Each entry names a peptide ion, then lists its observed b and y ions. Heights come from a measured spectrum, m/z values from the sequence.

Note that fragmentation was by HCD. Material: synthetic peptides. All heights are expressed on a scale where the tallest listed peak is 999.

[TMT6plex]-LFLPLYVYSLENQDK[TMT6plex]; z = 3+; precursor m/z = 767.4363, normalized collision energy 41
343.254 170 b1
376.276 509 y1
490.323 430 b2
491.303 300 y2
603.407 999 b3
619.361 140 y3
700.460 90 b4
733.404 220 y4
744.383 20 y10^2
813.544 959 b5
862.447 150 y5
975.531 50 y6
976.607 430 b6
1062.563 70 y7
1075.675 110 b7
1225.626 30 y8
1238.739 10 b8

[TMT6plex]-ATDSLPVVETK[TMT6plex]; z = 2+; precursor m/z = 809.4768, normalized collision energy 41
301.207 250 b1
376.276 250 y1
402.255 110 b2
477.323 310 y2
517.282 999 b3
604.314 689 b4
606.366 220 y3
659.377 10 y10^2
705.434 180 y4
717.398 370 b5
804.503 40 y5
814.451 110 b6
901.556 330 y6
913.519 120 b7
1012.588 40 b8
1014.640 20 y7
1101.672 30 y8
1141.630 20 b9

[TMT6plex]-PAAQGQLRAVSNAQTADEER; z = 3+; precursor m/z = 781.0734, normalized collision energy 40
175.119 999 y1
304.162 888 y2
398.260 301 b2
433.204 999 y3
469.297 396 b3
526.314 206 b8^2
548.231 127 y4
561.833 63 b9^2
597.356 396 b4
611.367 111 b10^2
619.268 111 y5
654.377 206 b5
654.883 95 b11^2
711.904 396 b12^2
720.316 190 y6
747.423 254 b13^2
782.436 491 b6
811.452 285 b14^2
861.976 79 b15^2
872.932 95 y16^2
895.520 127 b7
897.495 95 b16^2
919.412 190 y8
936.962 32 y17^2
955.008 412 b17^2
972.480 111 y18^2
1007.999 111 y19^2
1019.529 111 b18^2
1033.454 159 y9
1084.051 349 b19^2
1120.487 460 y10
1219.555 222 y11
1290.592 317 y12

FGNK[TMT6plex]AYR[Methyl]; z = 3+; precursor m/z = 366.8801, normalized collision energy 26
189.135 110 y1
205.097 90 b2
352.198 80 y2
390.750 140 y4^2
423.235 200 y3
447.772 509 y5^2
476.282 999 y6^2

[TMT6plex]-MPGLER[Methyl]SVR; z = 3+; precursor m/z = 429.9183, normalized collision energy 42
175.119 669 y1
181.113 20 y3^2
266.172 150 y4^2
274.187 100 y2
330.693 20 y5^2
361.211 999 b1
387.235 20 y6^2
415.746 40 y7^2
458.263 150 b2
464.272 519 y8^2
507.784 40 b7^2
515.285 649 b3
531.336 10 y4
628.369 120 b4
757.412 70 b5
927.528 30 b6

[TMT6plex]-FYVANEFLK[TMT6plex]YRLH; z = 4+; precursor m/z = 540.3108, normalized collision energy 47
156.077 999 y1
269.161 60 y2
377.239 919 b1
425.262 30 y3
473.295 90 y5^2
529.837 120 y6^2
540.302 999 b2
588.325 50 y4
603.371 80 y7^2
639.370 380 b3
667.893 20 y8^2
710.407 130 b4
724.914 20 y9^2
824.450 40 b5
953.493 20 b6